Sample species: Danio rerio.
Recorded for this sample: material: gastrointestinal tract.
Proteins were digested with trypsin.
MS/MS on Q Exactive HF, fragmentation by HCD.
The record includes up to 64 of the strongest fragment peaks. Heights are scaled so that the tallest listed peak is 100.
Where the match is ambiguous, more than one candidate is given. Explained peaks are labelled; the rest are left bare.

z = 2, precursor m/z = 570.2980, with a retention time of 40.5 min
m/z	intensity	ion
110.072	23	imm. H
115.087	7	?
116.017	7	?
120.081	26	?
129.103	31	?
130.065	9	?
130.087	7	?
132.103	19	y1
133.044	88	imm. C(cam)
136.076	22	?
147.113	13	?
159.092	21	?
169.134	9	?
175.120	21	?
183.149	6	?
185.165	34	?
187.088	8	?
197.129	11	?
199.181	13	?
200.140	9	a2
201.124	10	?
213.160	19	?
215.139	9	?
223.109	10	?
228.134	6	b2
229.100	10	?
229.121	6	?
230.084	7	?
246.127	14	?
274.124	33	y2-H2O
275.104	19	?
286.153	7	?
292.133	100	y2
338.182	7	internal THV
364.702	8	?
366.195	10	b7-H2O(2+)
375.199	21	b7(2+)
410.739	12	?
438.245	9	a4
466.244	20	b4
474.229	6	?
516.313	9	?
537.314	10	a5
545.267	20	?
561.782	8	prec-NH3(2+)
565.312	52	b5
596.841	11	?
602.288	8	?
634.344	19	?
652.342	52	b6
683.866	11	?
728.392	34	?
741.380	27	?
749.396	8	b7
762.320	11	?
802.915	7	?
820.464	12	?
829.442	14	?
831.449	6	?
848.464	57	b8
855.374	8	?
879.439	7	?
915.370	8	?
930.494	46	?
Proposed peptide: INTHVSPVC[Carbamidomethyl]L
Est. probability: 0.99
Modified residues: carbamidomethylation on C9
Elemental formula: C49H82N14O15S
Calculated mass: 1138.5805 Da
Error: +0.8 ppm
Cleavages seen: 7 of 9
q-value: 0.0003
Precursor neutral mass: 1138.581 Da
Stretches of unproven order: I1-N2, T3-H4